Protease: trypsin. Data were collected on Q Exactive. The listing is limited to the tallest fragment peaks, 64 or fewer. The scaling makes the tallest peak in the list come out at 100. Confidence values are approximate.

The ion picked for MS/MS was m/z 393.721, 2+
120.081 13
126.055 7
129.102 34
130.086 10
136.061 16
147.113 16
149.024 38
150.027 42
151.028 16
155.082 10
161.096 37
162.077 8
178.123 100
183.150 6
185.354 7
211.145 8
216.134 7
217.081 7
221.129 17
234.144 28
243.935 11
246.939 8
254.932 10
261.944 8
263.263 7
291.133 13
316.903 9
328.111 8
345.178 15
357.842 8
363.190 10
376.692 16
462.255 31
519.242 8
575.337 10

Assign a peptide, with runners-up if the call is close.
1. NPLVESK: 99%

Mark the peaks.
{"y1-H2O+": 129.102, "y1-NH3+": 130.086, "y1+": 147.113, "y2-H2O+": 216.134, "y2+": 234.144, "y3-H2O+": 345.178, "y3+": 363.190, "y4+": 462.255, "y5+": 575.337}

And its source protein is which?
Isocyanide synthase xanB (xanB, Q4WED9, Aspergillus fumigatus), residues 102 to 108.

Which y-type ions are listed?
y1, y2, y3, y4 and y5.

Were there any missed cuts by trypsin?
No missed sites.